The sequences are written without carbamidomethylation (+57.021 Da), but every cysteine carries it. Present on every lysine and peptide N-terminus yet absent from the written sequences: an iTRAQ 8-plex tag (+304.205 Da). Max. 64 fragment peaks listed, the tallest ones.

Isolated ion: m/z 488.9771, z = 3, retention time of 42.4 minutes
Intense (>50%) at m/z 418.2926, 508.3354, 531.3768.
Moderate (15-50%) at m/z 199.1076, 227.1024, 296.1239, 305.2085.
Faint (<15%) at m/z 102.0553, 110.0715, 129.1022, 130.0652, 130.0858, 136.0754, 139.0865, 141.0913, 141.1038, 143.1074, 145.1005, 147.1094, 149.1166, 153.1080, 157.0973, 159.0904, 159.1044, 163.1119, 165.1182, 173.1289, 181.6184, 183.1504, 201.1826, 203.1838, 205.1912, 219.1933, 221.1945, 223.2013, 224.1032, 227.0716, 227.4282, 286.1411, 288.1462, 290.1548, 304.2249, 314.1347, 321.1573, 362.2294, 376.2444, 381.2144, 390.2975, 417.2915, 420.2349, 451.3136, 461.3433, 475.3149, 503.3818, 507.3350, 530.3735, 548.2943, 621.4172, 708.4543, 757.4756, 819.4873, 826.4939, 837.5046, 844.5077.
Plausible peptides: {"LIPESIGK": 0.99}
PTMs: only the fixed ones | Molecular formula: C53[13C]14H117N15[15N]2O18 | Matched intensity: 62% | Observed mass: 1463.909 Da | Order not shown by the fragments: none
Ions assigned: 451.3136 is y1, 508.3354 is y2, 621.4172 is y3, 708.4543 is y4, 837.5046 is y5, 418.2926 is b1, 531.3768 is b2, 757.4756 is b4, 844.5077 is b5, 819.4873 is y5-H2O, 826.4939 is b5-H2O, 390.2975 is a1, 503.3818 is a2, 199.1076 is internal PE-CO, 227.1024 is internal PE, 296.1239 is internal PES-H2O, 314.1347 is internal PES, 102.0553 is imm(E), 305.2085 is cleaved tag

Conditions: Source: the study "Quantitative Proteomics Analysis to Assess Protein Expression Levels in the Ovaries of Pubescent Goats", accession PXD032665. Biological source: Capra hircus. Enzyme: trypsin. Instrument for these spectra: Q Exactive HF.